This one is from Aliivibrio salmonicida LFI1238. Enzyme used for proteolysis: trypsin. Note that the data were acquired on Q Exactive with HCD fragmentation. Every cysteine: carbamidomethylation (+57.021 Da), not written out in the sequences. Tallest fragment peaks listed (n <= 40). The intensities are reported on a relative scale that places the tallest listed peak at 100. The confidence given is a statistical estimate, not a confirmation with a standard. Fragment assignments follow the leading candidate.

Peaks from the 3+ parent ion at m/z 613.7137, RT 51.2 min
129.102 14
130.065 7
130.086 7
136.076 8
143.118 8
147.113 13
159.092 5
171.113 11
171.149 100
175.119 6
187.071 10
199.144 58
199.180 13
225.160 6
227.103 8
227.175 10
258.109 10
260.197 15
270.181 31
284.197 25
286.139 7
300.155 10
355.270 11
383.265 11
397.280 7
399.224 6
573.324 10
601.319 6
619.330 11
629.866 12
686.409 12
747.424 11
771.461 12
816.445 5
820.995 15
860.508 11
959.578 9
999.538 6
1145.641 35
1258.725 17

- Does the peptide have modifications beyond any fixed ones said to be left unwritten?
  Modifications to report: none.

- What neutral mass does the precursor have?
  From (m/z − 1.00728) × 3 we get 1838.119 Da.

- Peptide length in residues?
  Length: 17 residues.

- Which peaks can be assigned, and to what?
  129.102 y(1)-18 | 130.086 y(1)-17 | 143.118 int. GL-28 | 147.113 y(1) | 171.113 int. GL | 171.149 a(2) | 187.071 int. GE | 199.144 b(2) | 199.180 int. LL-28 | 227.175 int. LL | 260.197 y(2) | 270.181 int. VGL | 284.197 int. GLL | 286.139 int. GEV | 300.155 int. LGE | 383.265 int. VGLL | 397.280 int. GLLL | 399.224 int. LGEV | 573.324 y(10)^2+ | 601.319 y(5)-18 | 619.330 y(5) | 629.866 y(11)^2+ | 686.409 y(12)^2+ | 747.424 y(6) | 771.461 y(14)^2+ | 820.995 y(15)^2+ | 860.508 y(7) | 959.578 y(8) | 1145.641 y(10) | 1258.725 y(11)

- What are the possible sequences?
    VVVGLLLGEVIKTEELK (0.99)

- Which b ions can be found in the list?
  b2.